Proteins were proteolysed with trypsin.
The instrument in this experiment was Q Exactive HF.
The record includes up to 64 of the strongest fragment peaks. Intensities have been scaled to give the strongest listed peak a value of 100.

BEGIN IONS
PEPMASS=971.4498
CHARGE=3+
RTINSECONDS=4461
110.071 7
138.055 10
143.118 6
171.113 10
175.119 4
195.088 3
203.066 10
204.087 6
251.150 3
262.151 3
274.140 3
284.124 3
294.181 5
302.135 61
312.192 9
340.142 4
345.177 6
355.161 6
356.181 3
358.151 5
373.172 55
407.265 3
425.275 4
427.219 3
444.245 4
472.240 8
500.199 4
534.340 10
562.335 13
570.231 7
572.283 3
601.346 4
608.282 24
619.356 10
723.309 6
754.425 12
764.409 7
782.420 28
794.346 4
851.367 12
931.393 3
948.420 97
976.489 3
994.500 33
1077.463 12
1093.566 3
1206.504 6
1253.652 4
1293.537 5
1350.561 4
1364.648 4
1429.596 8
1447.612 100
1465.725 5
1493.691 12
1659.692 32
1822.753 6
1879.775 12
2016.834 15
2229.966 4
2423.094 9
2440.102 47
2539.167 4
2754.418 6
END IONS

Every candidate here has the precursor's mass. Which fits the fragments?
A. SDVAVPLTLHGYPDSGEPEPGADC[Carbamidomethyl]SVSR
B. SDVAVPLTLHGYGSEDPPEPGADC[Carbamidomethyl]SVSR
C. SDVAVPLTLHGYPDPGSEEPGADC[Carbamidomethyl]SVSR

SDVAVPLTLHGYPDPGSEEPGADC[Carbamidomethyl]SVSR, option C.

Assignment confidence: 0.99
Interpreted peaks:
y1 175.12
y2 262.15
y5 608.28
y6 723.31
y7 794.35
y8 851.37
y9 948.42
y10 1077.46
y11 1206.50
y12 1293.54
y13 1350.56
y14 1447.61
y16 1659.69
y17 1822.75
y18 1879.78
y19 2016.83
b2 203.07
b3 302.14
b4 373.17
b5 472.24
b12 1253.65
b14 1465.73
y9-NH3 931.39
y14-H2O 1429.60
y23-H2O 2423.09
b3-H2O 284.12
b4-H2O 355.16
a3 274.14
a4 345.18
a5 444.25
VA-CO internal 143.12
VA internal 171.11
HG internal 195.09
LH internal 251.15
PLT-H2O internal 294.18
PLT internal 312.19
HGY internal 358.15
PLTL internal 425.28
PGSEE internal 500.20
PLTLH internal 562.34
PLTLHG internal 619.36
imm H 110.07